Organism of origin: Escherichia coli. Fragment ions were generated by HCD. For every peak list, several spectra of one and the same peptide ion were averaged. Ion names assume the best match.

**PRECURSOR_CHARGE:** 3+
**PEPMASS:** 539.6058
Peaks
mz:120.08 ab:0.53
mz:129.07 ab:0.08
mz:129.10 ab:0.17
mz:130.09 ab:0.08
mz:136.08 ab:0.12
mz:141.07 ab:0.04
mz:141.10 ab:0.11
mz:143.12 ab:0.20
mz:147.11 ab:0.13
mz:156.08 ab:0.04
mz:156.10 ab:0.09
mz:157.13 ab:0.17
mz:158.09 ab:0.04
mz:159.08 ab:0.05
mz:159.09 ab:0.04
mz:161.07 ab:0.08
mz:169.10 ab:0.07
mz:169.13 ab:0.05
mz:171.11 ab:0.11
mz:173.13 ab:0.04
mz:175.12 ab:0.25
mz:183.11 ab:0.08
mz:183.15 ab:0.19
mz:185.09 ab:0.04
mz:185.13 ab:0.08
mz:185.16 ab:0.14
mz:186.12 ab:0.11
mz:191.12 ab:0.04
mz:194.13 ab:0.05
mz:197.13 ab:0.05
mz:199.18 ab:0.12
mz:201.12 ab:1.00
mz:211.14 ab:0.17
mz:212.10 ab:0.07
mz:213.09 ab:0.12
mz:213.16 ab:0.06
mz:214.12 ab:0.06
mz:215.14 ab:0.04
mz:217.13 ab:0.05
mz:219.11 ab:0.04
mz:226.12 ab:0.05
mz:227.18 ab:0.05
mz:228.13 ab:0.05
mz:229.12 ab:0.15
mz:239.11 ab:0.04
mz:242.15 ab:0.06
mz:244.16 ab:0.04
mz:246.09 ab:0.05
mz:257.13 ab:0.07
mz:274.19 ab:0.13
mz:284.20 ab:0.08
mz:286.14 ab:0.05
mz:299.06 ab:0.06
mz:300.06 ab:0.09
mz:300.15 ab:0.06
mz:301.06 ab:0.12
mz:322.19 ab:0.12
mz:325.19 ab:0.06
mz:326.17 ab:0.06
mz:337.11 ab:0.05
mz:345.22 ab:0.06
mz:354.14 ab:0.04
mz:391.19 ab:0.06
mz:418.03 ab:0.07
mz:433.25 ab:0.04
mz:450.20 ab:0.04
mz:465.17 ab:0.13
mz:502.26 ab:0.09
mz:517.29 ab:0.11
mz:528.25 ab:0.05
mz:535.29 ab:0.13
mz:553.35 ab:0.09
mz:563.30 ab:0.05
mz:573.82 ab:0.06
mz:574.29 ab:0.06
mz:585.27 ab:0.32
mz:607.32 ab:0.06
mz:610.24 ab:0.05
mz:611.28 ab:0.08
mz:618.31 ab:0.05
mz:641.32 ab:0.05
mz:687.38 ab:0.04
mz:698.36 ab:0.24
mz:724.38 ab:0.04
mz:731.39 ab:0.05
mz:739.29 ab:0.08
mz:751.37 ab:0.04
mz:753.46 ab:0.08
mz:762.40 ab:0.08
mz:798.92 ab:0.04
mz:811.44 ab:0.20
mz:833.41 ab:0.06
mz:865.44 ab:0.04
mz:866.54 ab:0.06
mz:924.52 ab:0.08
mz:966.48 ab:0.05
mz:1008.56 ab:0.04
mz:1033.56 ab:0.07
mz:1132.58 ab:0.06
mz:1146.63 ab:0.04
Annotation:
175.12 → y1
391.19 → y3
528.25 → y4
585.27 → y5
698.36 → y6
811.44 → y7
924.52 → y8
1132.58 → y9
229.12 → b2
286.14 → b3
158.09 → y1-NH3
201.12 → a2
242.15 → internal IGA
257.13 → internal GAQ
284.20 → internal IIG
354.14 → internal HSE
450.20 → internal QY[Nitro]I
465.17 → internal GAQY[Nitro]
136.08 → immonium Y
Candidates, best first:
* DIGAQY[Nitro]IIIGHSER 99%
Mods: nitration on Y6; Molecular formula: C69H109N21O24; Share of listed intensity explained: 32%; Bonds covered: 10 of 13; Organism: Escherichia coli; Order not fixed by the main ion series: D1-I2, A4-Q5, S12-E13